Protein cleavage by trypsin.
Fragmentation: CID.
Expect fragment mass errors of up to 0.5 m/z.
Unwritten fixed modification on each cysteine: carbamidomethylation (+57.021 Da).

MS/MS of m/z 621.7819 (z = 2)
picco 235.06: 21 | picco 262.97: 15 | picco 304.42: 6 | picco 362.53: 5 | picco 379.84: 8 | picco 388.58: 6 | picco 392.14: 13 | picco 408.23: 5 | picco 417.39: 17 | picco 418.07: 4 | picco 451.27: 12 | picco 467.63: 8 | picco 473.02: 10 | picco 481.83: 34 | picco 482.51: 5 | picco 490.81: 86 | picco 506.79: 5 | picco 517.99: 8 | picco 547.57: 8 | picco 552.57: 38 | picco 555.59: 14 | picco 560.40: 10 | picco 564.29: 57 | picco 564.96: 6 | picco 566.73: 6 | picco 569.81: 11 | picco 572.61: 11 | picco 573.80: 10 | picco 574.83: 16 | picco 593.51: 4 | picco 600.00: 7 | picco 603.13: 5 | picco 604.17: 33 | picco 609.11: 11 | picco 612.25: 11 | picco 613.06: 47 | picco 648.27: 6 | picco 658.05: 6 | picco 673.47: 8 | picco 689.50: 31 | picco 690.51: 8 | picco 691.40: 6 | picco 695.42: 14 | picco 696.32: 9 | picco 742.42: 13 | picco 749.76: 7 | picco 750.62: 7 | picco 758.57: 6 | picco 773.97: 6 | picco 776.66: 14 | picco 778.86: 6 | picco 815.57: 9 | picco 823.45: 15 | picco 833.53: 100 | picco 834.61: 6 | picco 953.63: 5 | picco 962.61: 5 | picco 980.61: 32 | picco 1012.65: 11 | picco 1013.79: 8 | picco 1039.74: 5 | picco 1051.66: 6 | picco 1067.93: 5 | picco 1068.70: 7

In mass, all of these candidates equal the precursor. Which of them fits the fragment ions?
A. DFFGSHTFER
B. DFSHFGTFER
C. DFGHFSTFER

A - DFFGSHTFER.

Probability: 99%
Peak assignments:
- a2, 235.06
- y2, 304.42
- b3-H2O, 392.14
- y7 2+, 417.39
- y3, 451.27
- y8 2+, 490.81
- y4, 552.57
- y9-H2O 2+, 555.59
- y9 2+, 564.29
- prec-H2O 2+, 613.06
- b6-H2O, 673.47
- y5, 689.50
- y5 isotope, 690.51
- y6-H2O, 758.57
- y6, 776.66
- y7-H2O, 815.57
- y7, 833.53
- y7 isotope, 834.61
- y8-H2O, 962.61
- y8, 980.61
- b9, 1068.70